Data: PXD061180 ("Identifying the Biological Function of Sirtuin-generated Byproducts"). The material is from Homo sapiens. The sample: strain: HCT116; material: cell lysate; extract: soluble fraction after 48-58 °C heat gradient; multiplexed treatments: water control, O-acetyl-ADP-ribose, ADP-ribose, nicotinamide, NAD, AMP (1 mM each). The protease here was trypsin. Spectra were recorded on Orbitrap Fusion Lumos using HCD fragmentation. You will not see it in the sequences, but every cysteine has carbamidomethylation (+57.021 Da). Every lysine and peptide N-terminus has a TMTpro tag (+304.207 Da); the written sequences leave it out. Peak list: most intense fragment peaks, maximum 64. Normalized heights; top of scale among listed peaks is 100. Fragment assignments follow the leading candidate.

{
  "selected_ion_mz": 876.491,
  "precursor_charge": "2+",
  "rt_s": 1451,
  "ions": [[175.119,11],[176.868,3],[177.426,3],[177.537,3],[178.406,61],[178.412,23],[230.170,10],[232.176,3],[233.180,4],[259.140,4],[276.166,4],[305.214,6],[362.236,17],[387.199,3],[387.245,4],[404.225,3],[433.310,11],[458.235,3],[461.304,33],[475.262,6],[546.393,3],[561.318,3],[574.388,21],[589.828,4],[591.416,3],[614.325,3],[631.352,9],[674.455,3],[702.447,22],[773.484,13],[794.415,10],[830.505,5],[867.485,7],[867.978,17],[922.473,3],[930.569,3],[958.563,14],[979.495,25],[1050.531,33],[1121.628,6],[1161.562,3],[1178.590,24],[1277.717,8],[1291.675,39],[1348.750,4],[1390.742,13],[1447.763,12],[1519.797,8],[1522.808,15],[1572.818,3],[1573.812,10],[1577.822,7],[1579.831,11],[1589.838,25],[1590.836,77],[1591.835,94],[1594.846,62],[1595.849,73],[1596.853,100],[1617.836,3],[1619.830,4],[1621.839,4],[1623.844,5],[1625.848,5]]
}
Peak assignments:
* 175.12 = y(1)
* 259.14 = y(2)-NH3
* 276.17 = y(2)
* 305.21 = cleaved tag
* 362.24 = b(1)
* 387.20 = y(3)-NH3
* 404.23 = y(3)
* 433.31 = a(2)
* 458.24 = y(4)-NH3
* 461.30 = b(2)
* 475.26 = y(4)
* 546.39 = a(3)
* 574.39 = b(3)
* 614.33 = y(6)-NH3
* 631.35 = y(6)
* 674.46 = a(4)
* 702.45 = b(4)
* 773.48 = b(5)
* 794.42 = y(7)
* 830.51 = b(6)
* 867.49 = p-H2O^2
* 867.98 = p-NH3^2
* 922.47 = y(8)
* 930.57 = a(7)
* 958.56 = b(7)
* 979.50 = y(9)
* 1050.53 = y(10)
* 1121.63 = b(8)
* 1161.56 = y(11)-NH3
* 1178.59 = y(11)
* 1277.72 = b(10)
* 1291.68 = y(12)
* 1348.75 = b(11)
* 1390.74 = y(13)
Possible sequences:
1. GVLQAGQYGVAQTR - firm
Mods: only the fixed ones
Chemical formula: C70[13C]7H127N21[15N]2O23
Calculated mass: 1750.9651 Da
Intensity explained: 38%
Cleavages seen: 12 of 13
Source protein: DNA (cytosine-5)-methyltransferase 1 (DNMT1, P26358)
Protein's organism: Homo sapiens
Peptide ends: one end was not made by the enzyme
Stretches of unproven order: G9-V10